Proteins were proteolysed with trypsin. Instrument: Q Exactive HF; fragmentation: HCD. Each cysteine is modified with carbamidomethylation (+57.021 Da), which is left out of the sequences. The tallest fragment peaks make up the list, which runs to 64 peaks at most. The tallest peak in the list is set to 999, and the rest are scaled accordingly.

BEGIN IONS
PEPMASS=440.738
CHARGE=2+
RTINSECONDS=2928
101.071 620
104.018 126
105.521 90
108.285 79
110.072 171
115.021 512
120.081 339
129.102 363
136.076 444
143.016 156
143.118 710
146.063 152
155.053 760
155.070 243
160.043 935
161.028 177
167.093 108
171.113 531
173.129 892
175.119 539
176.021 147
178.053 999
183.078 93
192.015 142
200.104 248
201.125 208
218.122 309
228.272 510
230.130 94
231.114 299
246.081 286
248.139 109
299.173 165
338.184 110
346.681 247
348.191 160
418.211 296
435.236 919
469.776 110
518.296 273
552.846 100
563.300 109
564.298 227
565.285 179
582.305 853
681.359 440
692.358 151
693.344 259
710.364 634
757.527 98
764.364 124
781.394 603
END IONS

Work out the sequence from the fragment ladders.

Precursor record: m/z 440.738 | charge 2+ | neutral mass 879.461 Da.

The y series is read from the C-terminus and starts from water plus a proton (19.018):
y1 175.119: +156.101 = R
y2 338.184: +163.065 = Y
y3 435.236: +97.052 = P
y4 582.305: +147.069 = F
y5 710.364: +128.059 = Q
y6 781.394: +71.030 = A
MH+ - last y ion: 99.07 = V

Reading the b ions from the N-terminus, with a proton (1.007) as the start:
b2 171.113: +170.106 = possibly A + V, or G + L/I
b3 299.173: +128.060 = Q

The peptide that matches is VAQFPYR, with a calculated mass of 879.460 Da.

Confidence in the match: confident, 99%
Assignments:
175.119  y1
338.184  y2
435.236  y3
582.305  y4
710.364  y5
781.394  y6
171.113  b2
299.173  b3
418.211  y3-NH3
564.298  y4-H2O
693.344  y5-NH3
143.118  a2
101.071  immonium Q
120.081  immonium F
136.076  immonium Y